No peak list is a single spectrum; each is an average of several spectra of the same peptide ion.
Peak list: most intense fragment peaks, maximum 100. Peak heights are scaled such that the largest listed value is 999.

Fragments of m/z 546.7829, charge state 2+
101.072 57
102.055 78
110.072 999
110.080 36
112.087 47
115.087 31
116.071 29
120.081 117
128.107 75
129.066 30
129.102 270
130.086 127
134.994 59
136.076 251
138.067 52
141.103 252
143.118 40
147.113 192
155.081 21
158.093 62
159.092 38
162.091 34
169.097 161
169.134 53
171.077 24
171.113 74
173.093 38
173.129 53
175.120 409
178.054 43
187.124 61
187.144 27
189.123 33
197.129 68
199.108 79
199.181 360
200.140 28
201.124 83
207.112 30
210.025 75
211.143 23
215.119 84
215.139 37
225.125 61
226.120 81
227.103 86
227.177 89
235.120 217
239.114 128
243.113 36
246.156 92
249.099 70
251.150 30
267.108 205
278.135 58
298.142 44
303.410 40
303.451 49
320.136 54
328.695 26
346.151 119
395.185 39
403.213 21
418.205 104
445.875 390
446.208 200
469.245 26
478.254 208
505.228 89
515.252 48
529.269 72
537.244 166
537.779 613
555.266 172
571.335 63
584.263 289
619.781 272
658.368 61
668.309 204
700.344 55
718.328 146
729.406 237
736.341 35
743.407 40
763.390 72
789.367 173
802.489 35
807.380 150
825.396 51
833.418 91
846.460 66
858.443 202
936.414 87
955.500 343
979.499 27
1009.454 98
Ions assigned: y1 +R = 175.12, y4 +PIW = 571.34, y5 +S = 658.37, y6 +A = 729.41, y7 +E = 858.44, y8 +P = 955.50, y8²⁺ = 478.25, b2 +HP = 235.12, y1-NH3 = 158.09, y8-H2O²⁺ = 469.25, b3-H2O = 346.15, p-H2O²⁺ = 537.78, internal PEA = 298.14, immonium E = 102.06, immonium H = 110.07, immonium R-NH3 = 112.09, immonium W = 159.09
Call: HPEASPIWR
Assignment confidence: firm, 99%
Chemical formula: C50H73N15O13
Calculated mass: 1091.5512 Da
Bonds covered: 6 of 8
Residues the ladder does not order: P6-W8

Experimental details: Origin (species): Escherichia coli. The fragments were produced by HCD.